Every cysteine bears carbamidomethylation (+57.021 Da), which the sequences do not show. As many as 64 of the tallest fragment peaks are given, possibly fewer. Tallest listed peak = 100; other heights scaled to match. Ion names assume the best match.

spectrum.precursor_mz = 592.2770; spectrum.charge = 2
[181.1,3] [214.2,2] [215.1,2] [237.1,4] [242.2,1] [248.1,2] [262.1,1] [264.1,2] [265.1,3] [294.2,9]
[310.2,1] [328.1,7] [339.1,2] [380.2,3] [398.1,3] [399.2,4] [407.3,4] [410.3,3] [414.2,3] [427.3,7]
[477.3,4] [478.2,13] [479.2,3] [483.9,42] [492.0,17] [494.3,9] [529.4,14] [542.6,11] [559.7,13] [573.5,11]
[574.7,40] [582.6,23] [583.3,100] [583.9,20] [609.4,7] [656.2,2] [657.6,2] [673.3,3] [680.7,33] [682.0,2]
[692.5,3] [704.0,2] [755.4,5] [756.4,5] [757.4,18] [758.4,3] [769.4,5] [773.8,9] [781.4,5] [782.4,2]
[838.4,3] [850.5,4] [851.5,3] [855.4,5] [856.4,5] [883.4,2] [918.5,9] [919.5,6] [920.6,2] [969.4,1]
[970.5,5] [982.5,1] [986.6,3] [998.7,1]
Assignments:
ion	m/z
parent-H2O++	583.3
y2+	294.2
y4+	494.3
y5+	609.4
y6+	769.4
y4-NH3+	477.3
y3+	407.3
y1+	181.1
b4-NH3+	398.1
Leading candidate: QGDNCDSIIR(+6) (confidence 99%)
Modifications: a heavy SILAC label on R10
Chemical formula: C39[13C]6H76N16O19S
Theoretical neutral mass: 1182.5395 Da
Mass error: -0.0 ppm
Matched intensity: 27%
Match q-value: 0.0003
Source protein: Leucine--tRNA ligase, cytoplasmic (LARS1, Q9P2J5)
Residues: 1089-1098
Order not fixed by the main ion series: Q1-N4

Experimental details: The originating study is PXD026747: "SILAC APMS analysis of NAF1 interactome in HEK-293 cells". The sample comes from Homo sapiens. The sample: strain: Flp-In T-REx 293; material: cells; time: 3 h induction. Proteolysis was carried out with trypsin. The spectra were recorded on LTQ Orbitrap Elite. MS2 resolution: low (0.5 m/z tolerance).